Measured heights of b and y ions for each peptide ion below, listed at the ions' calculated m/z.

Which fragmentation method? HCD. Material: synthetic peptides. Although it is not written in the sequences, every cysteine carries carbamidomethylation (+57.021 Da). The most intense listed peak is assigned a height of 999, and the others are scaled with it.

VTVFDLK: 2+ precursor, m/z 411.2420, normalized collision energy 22
147.1128=30 "y1"
201.1234=470 "b2"
260.1969=260 "y2"
311.1840=40 "y5++"
361.7078=30 "y6++"
375.2238=40 "y3"
447.2602=20 "b4"
522.2922=270 "y4"
562.2871=20 "b5"
621.3607=999 "y5"
722.4083=639 "y6"

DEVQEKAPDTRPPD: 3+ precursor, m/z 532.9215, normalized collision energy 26
245.0768=909 "b2"
328.1503=60 "y3"
344.1452=130 "b3"
365.1743=40 "b6++"
399.1931=559 "y7++"
400.6929=30 "b7++"
434.7116=40 "y8++"
472.2038=30 "b4"
484.2514=20 "y4"
498.7591=110 "y9++"
563.2804=310 "y10++"
585.2991=190 "y5"
601.2464=50 "b5"
627.3097=709 "y11++"
635.3071=10 "b11++"
676.8439=999 "y12++"
700.3260=100 "y6"
729.3414=30 "b6"
732.3599=10 "b13++"
741.3652=10 "y13++"
797.3788=360 "y7"
800.3785=130 "b7"
868.4159=90 "y8"

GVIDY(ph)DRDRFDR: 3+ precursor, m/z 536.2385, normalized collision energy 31
157.0972=230 "b2"
175.1190=509 "y1"
270.1812=40 "b3"
297.1613=80 "y4++"
432.7254=150 "y6++"
611.7537=450 "y8++"
669.2672=819 "y9++"
716.7983=500 "b11++"
725.8092=999 "y10++"

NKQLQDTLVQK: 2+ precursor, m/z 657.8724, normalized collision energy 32
147.1128=420 "y1"
243.1452=849 "b2"
275.1714=669 "y2"
371.2037=709 "b3"
374.2398=500 "y3"
414.7141=70 "b7++"
416.2322=10 "y7++"
471.2562=20 "b8++"
484.2878=210 "b4"
487.3239=160 "y4"
520.7904=10 "b9++"
536.8035=20 "y9++"
584.8196=10 "b10++"
588.3715=420 "y5"
600.8510=320 "y10++"
612.3464=90 "b5"
703.3985=410 "y6"
727.3734=140 "b6"
828.4210=120 "b7"
831.4570=529 "y7"
941.5051=210 "b8"
944.5411=999 "y8"
1040.5735=230 "b9"
1072.5997=729 "y9"
1168.6321=70 "b10"

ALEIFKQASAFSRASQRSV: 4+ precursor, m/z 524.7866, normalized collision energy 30
118.0863=20 "y1"
185.1284=250 "b2"
314.1711=60 "b3"
445.7438=40 "y8++"
508.2744=150 "y14+++"
519.2780=150 "y9++"
554.7965=160 "y10++"
557.2971=250 "y15+++"
594.9918=280 "y16+++"
598.3126=280 "y11++"
633.8311=340 "y12++"
638.0060=999 "y17+++"
675.7007=120 "y18+++"
697.8604=470 "y13++"
761.9079=200 "y14++"
835.4421=150 "y15++"

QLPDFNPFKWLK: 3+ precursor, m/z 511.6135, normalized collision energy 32
147.1128=310 "y1"
242.1499=180 "b2"
260.1969=140 "y2"
409.7498=310 "y6++"
446.2762=270 "y3"
466.7713=70 "y7++"
540.3055=210 "y8++"
574.3712=230 "y4"
597.8190=310 "y9++"
601.2980=10 "b5"
646.3453=999 "y10++"
702.8873=30 "y11++"
721.4396=130 "y5"
818.4923=679 "y6"
932.5353=150 "y7"
1079.6036=140 "y8"
1194.6306=80 "y9"

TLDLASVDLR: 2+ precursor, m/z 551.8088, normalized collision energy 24
175.1190=20 "y1"
215.1390=440 "b2"
288.2030=140 "y2"
330.1660=440 "b3"
403.2299=60 "y3"
443.2500=100 "b4"
501.2849=20 "y9++"
502.2984=70 "y4"
514.2871=70 "b5"
589.3304=430 "y5"
601.3192=10 "b6"
660.3675=529 "y6"
773.4516=200 "y7"
888.4785=999 "y8"

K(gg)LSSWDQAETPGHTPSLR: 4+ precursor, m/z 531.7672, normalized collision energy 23
175.1190=10 "y1"
288.8277=30 "y8+++"
355.7008=20 "y6++"
356.2292=150 "b2"
358.6899=90 "b5++"
384.2116=30 "y7++"
389.2035=20 "y11+++"
416.2034=240 "b6++"
431.8897=80 "y12+++"
432.7379=500 "y8++"
443.2613=50 "b3"
470.2320=60 "y13+++"
472.2878=70 "y4"
480.2327=200 "b7++"
483.2618=430 "y9++"
515.7513=130 "b8++"
530.2933=150 "b4"
547.7831=589 "y10++"
573.3355=50 "y5"
580.2725=30 "b9++"
583.3016=999 "y11++"
590.2798=40 "y16+++"
630.7964=30 "b10++"
647.3309=320 "y12++"
704.8444=170 "y13++"
716.3726=240 "b5"
767.4158=20 "y7"
797.8840=10 "y14++"
831.3995=190 "b6"
864.4686=70 "y8"
959.4581=80 "b7"
1030.4952=20 "b8"